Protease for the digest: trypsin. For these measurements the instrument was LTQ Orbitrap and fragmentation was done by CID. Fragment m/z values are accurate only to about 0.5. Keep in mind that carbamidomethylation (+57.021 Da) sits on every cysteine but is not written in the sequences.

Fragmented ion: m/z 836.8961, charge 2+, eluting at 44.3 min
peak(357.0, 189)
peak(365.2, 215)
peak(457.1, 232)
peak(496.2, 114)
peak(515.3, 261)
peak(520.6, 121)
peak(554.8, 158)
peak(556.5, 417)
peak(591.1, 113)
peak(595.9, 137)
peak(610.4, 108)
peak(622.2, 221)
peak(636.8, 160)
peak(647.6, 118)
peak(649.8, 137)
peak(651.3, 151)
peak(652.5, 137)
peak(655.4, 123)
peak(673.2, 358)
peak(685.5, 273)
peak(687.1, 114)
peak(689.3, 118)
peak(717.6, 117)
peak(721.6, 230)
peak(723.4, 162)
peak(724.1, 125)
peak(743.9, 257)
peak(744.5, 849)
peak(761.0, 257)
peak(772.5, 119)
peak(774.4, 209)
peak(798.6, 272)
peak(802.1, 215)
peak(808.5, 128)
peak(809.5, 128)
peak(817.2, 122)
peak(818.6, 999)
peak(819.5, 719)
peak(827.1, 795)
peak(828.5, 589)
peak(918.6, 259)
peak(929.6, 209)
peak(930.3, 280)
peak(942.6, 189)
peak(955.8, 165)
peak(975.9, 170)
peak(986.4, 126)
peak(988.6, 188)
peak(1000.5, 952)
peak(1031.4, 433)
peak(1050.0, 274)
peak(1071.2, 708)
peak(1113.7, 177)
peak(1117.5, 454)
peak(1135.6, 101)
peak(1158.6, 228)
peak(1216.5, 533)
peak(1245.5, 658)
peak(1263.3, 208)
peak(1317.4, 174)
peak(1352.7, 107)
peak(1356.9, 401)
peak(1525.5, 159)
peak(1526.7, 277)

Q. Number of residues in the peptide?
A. 16 residues in total.

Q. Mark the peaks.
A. y3+ +FYK 457.1, y4+ +V 556.5, y5+ +E 685.5, y6+ +L 798.6, y7+ +M 929.6, y8+ +A 1000.5, y10+ +SA 1158.6, y11+ +S 1245.5, b4+ 357.0, b6+ +AS 515.3, b8+ +SA 673.2, b9+ +A 744.5, b11+ +ML 988.6, b12+ +E 1117.5, b13+ +V 1216.5, b15+ +FY 1526.7, b8-H2O+ 655.4

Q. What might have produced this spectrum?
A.
#1 DPGSASSAAMLEVFYK (99%)

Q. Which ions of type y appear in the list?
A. y3, y4, y5, y6, y7, y8, y10 and y11.

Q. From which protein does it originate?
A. phosphoenolpyruvate--glycerone phosphotransferase (dhaL, A0A5D0WI64, Acetobacterium wieringae), residues 195 to 210.

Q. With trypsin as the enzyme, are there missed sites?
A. It has none.

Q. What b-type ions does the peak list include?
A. b4, b6, b8, b9, b11, b12, b13 and b15.